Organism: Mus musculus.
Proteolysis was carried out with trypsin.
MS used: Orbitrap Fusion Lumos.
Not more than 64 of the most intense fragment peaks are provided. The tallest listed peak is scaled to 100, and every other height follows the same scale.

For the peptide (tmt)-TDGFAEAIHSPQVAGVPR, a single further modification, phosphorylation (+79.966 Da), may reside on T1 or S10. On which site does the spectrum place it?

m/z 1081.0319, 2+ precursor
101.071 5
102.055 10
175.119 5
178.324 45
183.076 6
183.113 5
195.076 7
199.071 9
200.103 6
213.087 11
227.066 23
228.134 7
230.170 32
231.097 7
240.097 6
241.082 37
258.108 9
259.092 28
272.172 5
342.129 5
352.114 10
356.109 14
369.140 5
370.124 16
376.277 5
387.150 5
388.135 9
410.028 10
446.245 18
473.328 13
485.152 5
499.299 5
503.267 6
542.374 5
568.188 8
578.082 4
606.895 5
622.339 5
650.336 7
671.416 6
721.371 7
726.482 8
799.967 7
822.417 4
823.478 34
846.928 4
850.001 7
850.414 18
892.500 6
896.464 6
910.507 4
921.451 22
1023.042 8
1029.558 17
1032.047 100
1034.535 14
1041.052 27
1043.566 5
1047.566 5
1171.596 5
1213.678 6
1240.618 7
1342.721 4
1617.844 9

Modified at S10: (tmt)-TDGFAEAIHS(ph)PQVAGVPR. With the modification on S10 there is a fit to b2 at 446.245, b6 at 850.414 and b7 at 921.451; with it on T1 there is not.

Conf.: secure
Fragment annotation: 101.071 immonium Q, 102.055 immonium E, 175.119 y1, 228.134 int. VAG, 230.170 whole tag, 272.172 y2, 446.245 b2, 499.299 y5, 503.267 b3, 622.339 a4, 650.336 b4, 721.371 b5, 822.417 a6, 823.478 y8, 846.928 b15-H3PO4 2+, 850.414 b6, 892.500 y9-H3PO4, 896.464 b16-H3PO4 2+, 921.451 b7, 1029.558 y10-H3PO4, 1032.047 p-H3PO4 2+, 1034.535 b8, 1171.596 b9, 1213.678 y12-H3PO4, 1240.618 y11, 1342.721 y13-H3PO4, 1617.844 y16-H3PO4